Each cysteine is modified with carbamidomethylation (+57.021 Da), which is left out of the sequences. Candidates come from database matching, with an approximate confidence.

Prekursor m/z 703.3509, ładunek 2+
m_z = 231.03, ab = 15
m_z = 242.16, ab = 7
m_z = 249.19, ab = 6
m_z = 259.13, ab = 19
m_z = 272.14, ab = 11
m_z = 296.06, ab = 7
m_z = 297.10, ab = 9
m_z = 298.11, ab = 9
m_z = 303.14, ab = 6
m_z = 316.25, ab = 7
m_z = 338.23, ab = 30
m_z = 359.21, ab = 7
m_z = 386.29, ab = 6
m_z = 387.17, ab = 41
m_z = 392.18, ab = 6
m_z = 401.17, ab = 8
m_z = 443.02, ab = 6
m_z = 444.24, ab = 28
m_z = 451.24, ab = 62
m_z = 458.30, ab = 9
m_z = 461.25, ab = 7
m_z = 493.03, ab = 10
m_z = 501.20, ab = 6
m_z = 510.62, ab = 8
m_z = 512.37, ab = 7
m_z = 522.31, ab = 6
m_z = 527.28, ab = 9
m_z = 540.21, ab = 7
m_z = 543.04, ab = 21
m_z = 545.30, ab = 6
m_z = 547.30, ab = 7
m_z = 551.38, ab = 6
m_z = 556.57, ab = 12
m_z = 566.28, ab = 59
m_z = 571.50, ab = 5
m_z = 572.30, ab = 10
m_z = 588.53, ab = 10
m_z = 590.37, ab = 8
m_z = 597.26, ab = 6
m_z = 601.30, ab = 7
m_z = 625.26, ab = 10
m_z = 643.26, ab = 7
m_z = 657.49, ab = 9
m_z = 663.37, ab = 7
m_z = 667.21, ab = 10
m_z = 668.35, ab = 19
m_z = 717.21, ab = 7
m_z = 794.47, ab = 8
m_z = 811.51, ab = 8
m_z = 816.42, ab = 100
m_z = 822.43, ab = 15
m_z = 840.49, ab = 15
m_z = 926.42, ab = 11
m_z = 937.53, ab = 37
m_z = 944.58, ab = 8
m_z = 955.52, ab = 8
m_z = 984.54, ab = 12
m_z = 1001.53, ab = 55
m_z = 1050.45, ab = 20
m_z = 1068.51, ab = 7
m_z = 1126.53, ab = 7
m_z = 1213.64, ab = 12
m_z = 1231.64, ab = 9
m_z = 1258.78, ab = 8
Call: EFQGQLHDIYR
Certainty: very strong
Close rivals: nothing close
Monoisotopic mass: 1404.6786 Da
Mass error: +6.1 ppm
Explained intensity: 58%
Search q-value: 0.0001
Measured neutral mass: 1404.687 Da
What each peak is: 338.23 [y2], 451.24 [y3], 566.28 [y4], 816.42 [y6], 944.58 [y7], 1001.53 [y8], 501.20 [y8^2], 590.37 [b5], 840.49 [b7], 955.52 [b8], 1068.51 [b9], 1231.64 [b10], 926.42 [y7-H2O], 984.54 [y8-NH3], 259.13 [b2-H2O], 387.17 [b3-H2O], 444.24 [b4-H2O], 572.30 [b5-H2O], 822.43 [b7-H2O], 1050.45 [b9-H2O], 1213.64 [b10-H2O], 249.19 [a2]

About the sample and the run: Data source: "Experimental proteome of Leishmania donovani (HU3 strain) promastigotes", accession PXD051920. The analysed material came from Leishmania donovani. Recorded for this sample: strain: HU3; material: promastigote cells; time: mid-logarithmic growth phase; medium: RPMI with 10% fetal bovine serum and hemin. The digestion used trypsin. Note that the instrument was LTQ Orbitrap Velos. Fragment m/z values are accurate only to about 0.5.